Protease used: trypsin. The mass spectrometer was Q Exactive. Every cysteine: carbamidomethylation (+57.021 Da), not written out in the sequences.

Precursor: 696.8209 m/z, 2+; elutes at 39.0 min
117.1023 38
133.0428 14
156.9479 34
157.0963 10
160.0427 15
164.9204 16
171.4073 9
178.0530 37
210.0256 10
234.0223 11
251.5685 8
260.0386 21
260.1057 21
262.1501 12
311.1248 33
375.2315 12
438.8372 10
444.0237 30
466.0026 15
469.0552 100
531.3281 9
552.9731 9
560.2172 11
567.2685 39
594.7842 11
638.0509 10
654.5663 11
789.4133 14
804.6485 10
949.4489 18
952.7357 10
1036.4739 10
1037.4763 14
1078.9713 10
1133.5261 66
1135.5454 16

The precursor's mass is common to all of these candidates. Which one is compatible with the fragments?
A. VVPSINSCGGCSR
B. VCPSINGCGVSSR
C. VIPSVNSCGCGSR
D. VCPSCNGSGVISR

(D)
Matches among the b and y ions: 1 for A, 6 for B, 1 for C and 9 for D.

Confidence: high
Assigned peaks: 133.0428: imm(C(cam)), 260.1057: b2, 262.1501: y2, 375.2315: y3, 531.3281: y5, 567.2685: y11 2+, 789.4133: y8, 949.4489: y9, 1036.4739: y10, 1133.5261: y11